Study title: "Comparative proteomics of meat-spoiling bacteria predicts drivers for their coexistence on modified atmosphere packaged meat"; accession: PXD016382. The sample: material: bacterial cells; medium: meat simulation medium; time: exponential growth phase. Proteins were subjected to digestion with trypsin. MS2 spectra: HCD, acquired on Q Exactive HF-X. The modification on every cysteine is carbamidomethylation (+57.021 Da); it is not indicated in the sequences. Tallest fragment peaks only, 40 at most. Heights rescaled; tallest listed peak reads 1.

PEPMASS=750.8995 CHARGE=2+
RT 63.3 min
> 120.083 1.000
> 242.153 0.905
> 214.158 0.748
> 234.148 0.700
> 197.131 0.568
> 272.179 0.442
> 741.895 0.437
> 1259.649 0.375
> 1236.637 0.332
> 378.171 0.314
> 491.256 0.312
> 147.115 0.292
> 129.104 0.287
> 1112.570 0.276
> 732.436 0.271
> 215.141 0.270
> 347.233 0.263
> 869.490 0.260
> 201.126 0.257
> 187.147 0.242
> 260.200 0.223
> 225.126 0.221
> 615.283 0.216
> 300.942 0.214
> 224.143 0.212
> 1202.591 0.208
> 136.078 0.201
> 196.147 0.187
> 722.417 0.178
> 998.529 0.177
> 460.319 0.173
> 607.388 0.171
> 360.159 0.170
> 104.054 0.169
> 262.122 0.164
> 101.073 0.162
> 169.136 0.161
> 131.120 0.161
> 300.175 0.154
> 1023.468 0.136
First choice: QLFNEFDFLISK (0.99)
Mods: none
Precursor error: +12.3 ppm
Protein: Phage prohead protease, HK97 family (BN424_pb0003, A0A1Z5AXE2)
Position in protein: 389-400
Protein's organism: Carnobacterium maltaromaticum
Measured neutral mass: 1499.784 Da
Fragment assignments:
> 120.083 1.000 "immonium F"
> 242.153 0.905 "b2"
> 214.158 0.748 "a2"
> 234.148 0.700 "y2"
> 197.131 0.568 "?"
> 272.179 0.442 "?"
> 741.895 0.437 "prec-H2O²⁺"
> 1259.649 0.375 "y10"
> 1236.637 0.332 "?"
> 378.171 0.314 "?"
> 491.256 0.312 "y8-NH3²⁺"
> 147.115 0.292 "y1"
> 129.104 0.287 "y1-H2O"
> 1112.570 0.276 "y9"
> 732.436 0.271 "?"
> 215.141 0.270 "?"
> 347.233 0.263 "y3"
> 869.490 0.260 "y7"
> 201.126 0.257 "int(IS)"
> 187.147 0.242 "?"
> 260.200 0.223 "?"
> 225.126 0.221 "b2-NH3"
> 615.283 0.216 "b5-NH3"
> 300.942 0.214 "?"
> 224.143 0.212 "b2-H2O"
> 1202.591 0.208 "?"
> 136.078 0.201 "?"
> 196.147 0.187 "?"
> 722.417 0.178 "y6"
> 998.529 0.177 "y8"
> 460.319 0.173 "y4"
> 607.388 0.171 "y5"
> 360.159 0.170 "?"
> 104.054 0.169 "?"
> 262.122 0.164 "int(FN)"
> 101.073 0.162 "a1"
> 169.136 0.161 "?"
> 131.120 0.161 "?"
> 300.175 0.154 "?"
> 1023.468 0.136 "b8-H2O"